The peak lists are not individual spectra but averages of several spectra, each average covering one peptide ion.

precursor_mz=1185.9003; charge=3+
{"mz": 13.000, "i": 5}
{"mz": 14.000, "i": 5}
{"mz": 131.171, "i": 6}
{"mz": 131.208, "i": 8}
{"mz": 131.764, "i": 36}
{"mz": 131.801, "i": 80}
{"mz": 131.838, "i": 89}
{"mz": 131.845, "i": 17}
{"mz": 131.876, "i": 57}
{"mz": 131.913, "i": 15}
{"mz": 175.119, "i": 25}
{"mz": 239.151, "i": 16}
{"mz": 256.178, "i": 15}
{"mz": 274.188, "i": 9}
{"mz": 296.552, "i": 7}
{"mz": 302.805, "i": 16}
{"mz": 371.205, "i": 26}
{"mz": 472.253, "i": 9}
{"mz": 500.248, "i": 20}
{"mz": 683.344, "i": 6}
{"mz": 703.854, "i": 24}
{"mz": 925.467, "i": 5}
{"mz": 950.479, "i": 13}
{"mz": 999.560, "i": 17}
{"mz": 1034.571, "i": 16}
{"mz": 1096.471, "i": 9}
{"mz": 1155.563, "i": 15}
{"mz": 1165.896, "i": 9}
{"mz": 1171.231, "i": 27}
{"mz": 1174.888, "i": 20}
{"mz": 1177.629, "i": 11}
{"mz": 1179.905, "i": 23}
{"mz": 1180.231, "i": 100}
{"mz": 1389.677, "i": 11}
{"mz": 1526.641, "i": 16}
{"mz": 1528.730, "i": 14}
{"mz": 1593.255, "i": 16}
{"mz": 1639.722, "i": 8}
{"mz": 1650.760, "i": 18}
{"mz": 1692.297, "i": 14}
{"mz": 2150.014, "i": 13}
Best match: VRDEFATFFHRPQTLALGVC[Carbamidomethyl]NGC[Carbamidomethyl]QMMSNLR
Confidence: 0.90
PTMs: carbamidomethylation on C20 and carbamidomethylation on C23
Formula: C152H239N47O44S4
Explained intensity: 43%
Backbone bonds with an ion: 8 of 29
Protein match: Phosphoribosylformylglycinamidine synthase (purL, P15254)
Taxon: Escherichia coli
Ion assignments: precursor-NH3+++ = 1180.231, b3 = 371.205, y1 = 175.119, b11++ = 703.854, precursor-H2O+++ = 1179.905, b4 = 500.248, y28++ = 1650.760, y27++ = 1593.255, y13 = 1526.641, b2-NH3 = 239.151, b2 = 256.178, y26++ = 1528.730, y19 = 2150.014, b16-NH3++ = 950.479, b11-NH3 = 1389.677, y4-NH3 = 472.253, y9 = 1096.471, y14 = 1639.722

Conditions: The sample originates from Escherichia coli. Fragmentation: HCD.